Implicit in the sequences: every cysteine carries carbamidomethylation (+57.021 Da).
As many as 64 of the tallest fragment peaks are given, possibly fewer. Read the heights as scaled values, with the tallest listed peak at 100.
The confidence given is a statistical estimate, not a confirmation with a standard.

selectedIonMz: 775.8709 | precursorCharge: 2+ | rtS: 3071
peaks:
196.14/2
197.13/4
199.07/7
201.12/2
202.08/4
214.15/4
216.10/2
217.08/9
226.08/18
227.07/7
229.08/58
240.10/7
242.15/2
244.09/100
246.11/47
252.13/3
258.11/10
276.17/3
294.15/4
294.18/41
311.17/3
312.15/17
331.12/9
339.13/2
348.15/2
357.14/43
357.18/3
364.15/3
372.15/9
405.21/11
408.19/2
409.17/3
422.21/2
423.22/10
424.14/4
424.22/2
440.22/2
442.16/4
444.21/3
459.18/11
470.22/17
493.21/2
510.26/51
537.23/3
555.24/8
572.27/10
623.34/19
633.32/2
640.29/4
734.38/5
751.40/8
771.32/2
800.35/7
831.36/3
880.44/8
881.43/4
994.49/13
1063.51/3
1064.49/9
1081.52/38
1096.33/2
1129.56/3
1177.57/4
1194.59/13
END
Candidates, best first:
  [Acetyl]-ADQLSNEQISEFK	confident
PTMs: acetylation on the N-terminus
Chemical formula: C66H103N17O26
Calculated monoisotopic mass: 1549.7260 Da
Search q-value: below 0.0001
From protein: Calmodulin (LMXM_09_0910, E9AMU3)
Precursor neutral mass: 1549.727 Da
Order not fixed by the main ion series: A1-D2, F12-K13
Peaks accounted for:
294.18: y2
423.22: y3
510.26: y4
623.34: y5
751.40: y6
880.44: y7
994.49: y8
1081.52: y9
1194.59: y10
229.08: b2
357.14: b3
470.22: b4
800.35: b7
276.17: y2-H2O
405.21: y3-H2O
734.38: y6-NH3
1063.51: y9-H2O
1064.49: y9-NH3
1177.57: y10-NH3
339.13: b3-H2O
199.07: SE-H2O internal
201.12: LS internal
202.08: SN internal
214.15: QL-CO internal
216.10: DQ-CO internal
217.08: SE internal
240.10: EQ-H2O internal
242.15: QL internal
244.09: DQ internal
258.11: EQ internal
331.12: SNE internal
357.18: DQL internal
364.15: SEF internal
372.15: NEQ internal
444.21: DQLS internal
459.18: SNEQ internal

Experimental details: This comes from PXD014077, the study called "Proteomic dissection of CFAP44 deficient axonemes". Sample origin: Leishmania mexicana MHOM/GT/2001/U1103. The study asks how loss of the axonemal protein CFAP44 changes the protein composition of the Leishmania mexicana flagellar axoneme. Flagellar skeletons were purified from CFAP44 knockout promastigotes and the parental Cas9 T7 line and compared by label-free quantitative proteomics. Proteins were subjected to digestion with trypsin. Mass spectrometer Q Exactive, fragmentation HCD.